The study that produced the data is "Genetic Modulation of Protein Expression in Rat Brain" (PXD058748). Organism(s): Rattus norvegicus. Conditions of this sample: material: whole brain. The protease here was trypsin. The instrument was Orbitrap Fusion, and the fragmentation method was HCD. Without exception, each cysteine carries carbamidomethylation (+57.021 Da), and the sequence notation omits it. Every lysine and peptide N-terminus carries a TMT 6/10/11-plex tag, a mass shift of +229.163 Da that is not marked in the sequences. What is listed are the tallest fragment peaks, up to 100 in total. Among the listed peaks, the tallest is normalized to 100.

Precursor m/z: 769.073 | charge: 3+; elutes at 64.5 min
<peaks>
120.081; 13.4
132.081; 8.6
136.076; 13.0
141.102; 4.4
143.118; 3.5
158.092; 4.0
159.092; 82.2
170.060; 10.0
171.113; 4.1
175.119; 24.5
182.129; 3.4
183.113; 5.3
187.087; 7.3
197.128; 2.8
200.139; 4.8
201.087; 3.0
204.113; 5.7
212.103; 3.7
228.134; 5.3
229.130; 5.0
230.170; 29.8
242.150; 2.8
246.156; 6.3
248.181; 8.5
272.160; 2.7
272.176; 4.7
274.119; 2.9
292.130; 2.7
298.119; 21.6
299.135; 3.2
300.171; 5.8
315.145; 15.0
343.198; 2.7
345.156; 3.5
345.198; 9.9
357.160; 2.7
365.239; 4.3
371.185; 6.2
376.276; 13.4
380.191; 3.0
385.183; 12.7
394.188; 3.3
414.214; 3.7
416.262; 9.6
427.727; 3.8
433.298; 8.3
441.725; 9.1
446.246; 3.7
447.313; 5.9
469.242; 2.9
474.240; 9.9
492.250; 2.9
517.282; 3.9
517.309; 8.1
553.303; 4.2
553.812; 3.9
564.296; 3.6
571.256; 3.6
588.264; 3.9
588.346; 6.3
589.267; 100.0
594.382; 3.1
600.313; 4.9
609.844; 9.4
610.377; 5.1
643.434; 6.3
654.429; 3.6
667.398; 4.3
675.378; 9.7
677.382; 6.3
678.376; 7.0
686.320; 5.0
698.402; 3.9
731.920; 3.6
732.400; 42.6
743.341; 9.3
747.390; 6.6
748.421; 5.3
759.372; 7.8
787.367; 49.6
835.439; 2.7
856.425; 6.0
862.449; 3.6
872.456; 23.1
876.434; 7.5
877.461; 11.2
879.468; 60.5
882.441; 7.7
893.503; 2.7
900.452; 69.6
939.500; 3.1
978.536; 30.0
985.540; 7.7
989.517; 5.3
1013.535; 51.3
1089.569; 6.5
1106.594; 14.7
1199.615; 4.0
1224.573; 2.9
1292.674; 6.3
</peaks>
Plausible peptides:
* DEDPTLLWQVFGSATGLAR, secure, 99%
Elemental formula: C101[13C]4H162N25[15N]O32
Theoretical neutral mass: 2304.1953 Da
Explained intensity: 71%
Bond coverage: 17 of 18
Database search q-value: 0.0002
Precursor neutral mass: 2304.197 Da
Order taken from the database: G16-L17
Marked peaks:
| m/z | ion |
|---|---|
| 120.081 | immonium F |
| 143.118 | internal-GL-28 |
| 158.092 | y1-17 |
| 159.092 | immonium W |
| 171.113 | internal-GL |
| 175.119 | y1 |
| 200.139 | internal-QV-28 |
| 228.134 | internal-QV |
| 229.130 | y2-17 |
| 230.170 | cleaved tag |
| 242.150 | internal-GLA |
| 246.156 | y2 |
| 272.160 | internal-TGL |
| 272.176 | internal-LW-28 |
| 274.119 | internal-FGS-18 |
| 292.130 | internal-FGS |
| 300.171 | internal-LW |
| 315.145 | internal-WQ |
| 343.198 | internal-ATGL |
| 345.198 | b1 |
| 414.214 | internal-WQV |
| 416.262 | y4 |
| 446.246 | a2 |
| 474.240 | b2 |
| 517.309 | y5 |
| 571.256 | b3-18 |
| 588.346 | y6 |
| 589.267 | b3 |
| 675.378 | y7 |
| 686.320 | b4 |
| 732.400 | y8 |
| 759.372 | a5 |
| 787.367 | b5 |
| 862.449 | y9-17 |
| 872.456 | a6 |
| 879.468 | y9 |
| 882.441 | b6-18 |
| 900.452 | b6 |
| 978.536 | y10 |
| 985.540 | a7 |
| 1013.535 | b7 |
| 1089.569 | y11-17 |
| 1106.594 | y11 |
| 1199.615 | b8 |
| 1292.674 | y12 |